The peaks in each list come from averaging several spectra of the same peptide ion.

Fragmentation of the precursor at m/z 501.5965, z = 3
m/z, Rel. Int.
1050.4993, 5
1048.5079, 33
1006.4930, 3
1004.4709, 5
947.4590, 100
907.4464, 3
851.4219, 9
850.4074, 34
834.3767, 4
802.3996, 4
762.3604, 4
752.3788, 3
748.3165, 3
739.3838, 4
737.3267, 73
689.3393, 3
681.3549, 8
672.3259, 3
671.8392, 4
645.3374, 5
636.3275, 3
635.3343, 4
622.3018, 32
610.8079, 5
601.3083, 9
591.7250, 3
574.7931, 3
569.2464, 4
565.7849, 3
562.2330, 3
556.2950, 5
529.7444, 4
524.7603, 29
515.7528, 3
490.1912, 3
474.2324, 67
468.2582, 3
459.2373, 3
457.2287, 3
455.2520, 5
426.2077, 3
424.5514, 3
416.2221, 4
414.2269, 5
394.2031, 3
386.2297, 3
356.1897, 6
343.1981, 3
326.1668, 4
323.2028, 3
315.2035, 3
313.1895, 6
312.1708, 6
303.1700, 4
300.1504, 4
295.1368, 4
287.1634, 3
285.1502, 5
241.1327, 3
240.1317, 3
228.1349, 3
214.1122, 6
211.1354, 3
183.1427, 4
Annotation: 312.1708 = y2 +HR | 459.2373 = y3 +F | 622.3018 = y4 +Y | 737.3267 = y5 +D | 850.4074 = y6 +I | 947.4590 = y7 +P | 474.2324 = y7++ | 1048.5079 = y8 +T | 524.7603 = y8++ | 645.3374 = y11++ +AAV | 214.1122 = b3 +AAA | 285.1502 = b4 +A | 356.1897 = b5 +A | 455.2520 = b6 +V | 556.2950 = b7 +T | 515.7528 = y8-H2O++ | 565.7849 = y9-NH3++ | 601.3083 = y10-NH3++ | 636.3275 = y11-H2O++ | 671.8392 = y12-H2O++ | 672.3259 = y12-NH3++ | 635.3343 = b8-H2O | 326.1668 = internal-PID | 343.1981 = internal-AAVT | 851.4219 = y6 iso1
Sequence: AAAAAVTPIDYFHR (secure, 99%)
Molecular formula: C69H103N19O19
Monoisotopic mass: 1501.7678 Da
Cleavages seen: 10 of 13

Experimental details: The analysed material came from Zea mays. Fragmentation technique: CID.